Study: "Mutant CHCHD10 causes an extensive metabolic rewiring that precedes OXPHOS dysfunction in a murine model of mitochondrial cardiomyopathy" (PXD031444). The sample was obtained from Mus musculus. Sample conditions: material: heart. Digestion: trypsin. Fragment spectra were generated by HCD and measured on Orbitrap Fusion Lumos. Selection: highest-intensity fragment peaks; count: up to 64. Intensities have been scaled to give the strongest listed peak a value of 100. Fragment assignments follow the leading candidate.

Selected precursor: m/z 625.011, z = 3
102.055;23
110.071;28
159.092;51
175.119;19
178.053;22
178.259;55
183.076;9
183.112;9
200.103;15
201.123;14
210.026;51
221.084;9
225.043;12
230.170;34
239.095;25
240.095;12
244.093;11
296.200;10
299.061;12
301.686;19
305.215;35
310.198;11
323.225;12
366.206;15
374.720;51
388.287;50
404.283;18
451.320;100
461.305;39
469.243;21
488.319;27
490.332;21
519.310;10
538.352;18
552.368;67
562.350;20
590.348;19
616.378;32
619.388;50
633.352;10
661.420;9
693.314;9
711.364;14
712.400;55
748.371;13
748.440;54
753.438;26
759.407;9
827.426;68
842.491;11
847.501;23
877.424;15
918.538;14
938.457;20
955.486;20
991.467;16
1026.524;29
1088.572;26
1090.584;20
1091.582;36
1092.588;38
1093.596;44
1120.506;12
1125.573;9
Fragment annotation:
* 451.320 = y1
* 552.368 = y2
* 712.400 = y3
* 827.426 = y4
* 955.486 = y5
* 1026.524 = y6
* 619.388 = b2
* 310.198 = b2++
* 374.720 = b3++
* 847.501 = b4
* 918.538 = b5
* 938.457 = y5-NH3
* 469.243 = y5-H2O++
* 301.686 = b2-NH3++
* 366.206 = b3-NH3++
* 200.103 = int(AQ)
* 244.093 = int(QD)
* 562.350 = int(K[TMTpro]E)
* 661.420 = int(K[TMTpro]EV)
* 102.055 = immonium E
* 159.092 = immonium W
* 305.215 = whole tag
Ranked matches:
- WK[TMTpro]EVAQDC[Carbamidomethyl]TK[TMTpro] (confident)
Molecular formula: C70[13C]14H135N17[15N]4O24S | Calculated monoisotopic mass: 1872.0061 Da | Matched intensity: 44% | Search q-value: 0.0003 | Measured neutral mass: 1872.011 Da | Residues the ladder does not order: W1-K2